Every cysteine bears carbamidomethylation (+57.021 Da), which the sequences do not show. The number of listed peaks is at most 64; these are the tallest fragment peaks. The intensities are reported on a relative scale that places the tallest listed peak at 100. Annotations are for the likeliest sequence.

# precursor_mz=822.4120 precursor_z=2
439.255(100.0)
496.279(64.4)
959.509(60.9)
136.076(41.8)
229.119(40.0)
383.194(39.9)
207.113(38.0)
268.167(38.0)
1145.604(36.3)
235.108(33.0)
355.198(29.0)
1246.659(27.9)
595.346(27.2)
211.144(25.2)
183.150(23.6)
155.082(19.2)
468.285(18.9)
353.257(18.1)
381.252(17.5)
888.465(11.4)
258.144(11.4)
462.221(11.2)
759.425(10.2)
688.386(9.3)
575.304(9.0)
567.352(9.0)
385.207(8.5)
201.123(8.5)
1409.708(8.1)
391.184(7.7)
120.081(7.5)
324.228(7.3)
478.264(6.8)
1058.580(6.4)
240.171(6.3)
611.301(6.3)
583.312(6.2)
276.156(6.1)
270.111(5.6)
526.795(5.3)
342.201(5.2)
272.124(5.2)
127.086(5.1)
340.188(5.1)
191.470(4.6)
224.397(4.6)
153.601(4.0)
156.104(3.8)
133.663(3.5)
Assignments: 120.08 = F immonium, 136.08 = Y immonium, 207.11 = a2, 235.11 = b2, 258.14 = y2-H2O, 272.12 = int. AEA, 276.16 = y2, 385.21 = int. AEAL, 391.18 = y3, 462.22 = y4, 575.30 = y5, 688.39 = y6, 759.43 = y7, 888.47 = y8, 959.51 = y9, 1058.58 = y10, 1145.60 = y11, 1246.66 = y12, 1409.71 = y13
Shortlist: {"SFYTSVAEALLAN[+0.9840]EK": "confident"}
Chemical formula: C74H114N16O26
Monoisotopic mass: 1642.8090 Da
Error: +0.3 ppm
Explained intensity: 39%
Cleavages seen: 12 of 14
Residues the ladder does not order: S1-F2, E14-K15

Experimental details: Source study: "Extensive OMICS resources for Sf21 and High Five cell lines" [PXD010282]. Species listed for the study: Spodoptera frugiperda and Trichoplusia ni. Sample conditions: strain: High Five; material: cells; extract: tryptic peptides, high pH reversed-phase prefractionated; method: MaxQuant Andromeda peak list, HCD FTMS. Digested with trypsin. The peak lists were processed by MaxQuant, which moves fragments of known charge to their 1+ m/z.